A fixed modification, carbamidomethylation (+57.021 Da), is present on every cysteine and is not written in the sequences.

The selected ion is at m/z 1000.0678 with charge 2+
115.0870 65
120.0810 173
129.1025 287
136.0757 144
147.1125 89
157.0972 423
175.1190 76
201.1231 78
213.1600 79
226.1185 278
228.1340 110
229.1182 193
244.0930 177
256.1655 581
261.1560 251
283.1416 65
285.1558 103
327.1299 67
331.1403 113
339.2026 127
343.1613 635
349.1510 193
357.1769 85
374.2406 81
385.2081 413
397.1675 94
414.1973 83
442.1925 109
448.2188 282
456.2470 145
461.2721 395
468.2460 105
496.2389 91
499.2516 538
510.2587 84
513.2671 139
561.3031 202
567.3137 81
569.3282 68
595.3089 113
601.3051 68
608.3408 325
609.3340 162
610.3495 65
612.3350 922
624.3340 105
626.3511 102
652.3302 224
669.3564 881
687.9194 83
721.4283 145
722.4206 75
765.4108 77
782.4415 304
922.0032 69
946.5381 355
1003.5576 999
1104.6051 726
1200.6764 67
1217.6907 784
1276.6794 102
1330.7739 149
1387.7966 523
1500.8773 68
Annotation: y(1) +K at 147.1125, y(2) +N at 261.1560, y(3) +L at 374.2406, y(4) +S at 461.2721, y(5) +F at 608.3408, y(6) +L at 721.4283, y(8) +PQ at 946.5381, y(9) +G at 1003.5576, y(10) +T at 1104.6051, y(11) +L at 1217.6907, y(12) +I at 1330.7739, y(13) +G at 1387.7966, y(14) +L at 1500.8773, b(1) +[Carbamyl]-I at 157.0972, b(2) +V at 256.1655, b(3) +E at 385.2081, b(4) +N at 499.2516, b(5) +L at 612.3350, b(6) +G at 669.3564, b(7) +I at 782.4415, b(5)-NH3 at 595.3089, b(6)-NH3 at 652.3302, b(7)-NH3 at 765.4108, a(1) at 129.1025, int(SL) at 201.1231, int(PQ) at 226.1185, int(NL) at 228.1340, int(VE) at 229.1182, int(EN) at 244.0930, int(GPQ) at 283.1416, int(NLG) at 285.1558, int(PQL) at 339.2026, int(VEN) at 343.1613, int(ENL) at 357.1769, int(ENLG) at 414.1973, int(VENL) at 456.2470, immonium F at 120.0810
Peptide: [Carbamyl]-IVENLGILTGPQLFSLNK
Posterior probability: 99%
Chemical formula: C91H151N23O27; Calculated mass: 1998.1150 Da; Error: +3.0 ppm; Share of listed intensity explained: 80%; Cleavages seen: 16 of 17; Protein match: Epidermal growth factor receptor kinase substrate 8-like protein 2 (EPS8L2, Q9H6S3); Location: 646-663; Precursor neutral mass: 1998.121 Da; Order not shown by the fragments: P11-Q12

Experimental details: Organism(s): Homo sapiens. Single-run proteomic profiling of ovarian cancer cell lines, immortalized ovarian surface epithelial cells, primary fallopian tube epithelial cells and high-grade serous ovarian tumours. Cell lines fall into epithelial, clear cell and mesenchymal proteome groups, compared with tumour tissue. Conditions of this sample: material: cell line; strain: SNU119. The protease here was trypsin. Fragmentation = HCD.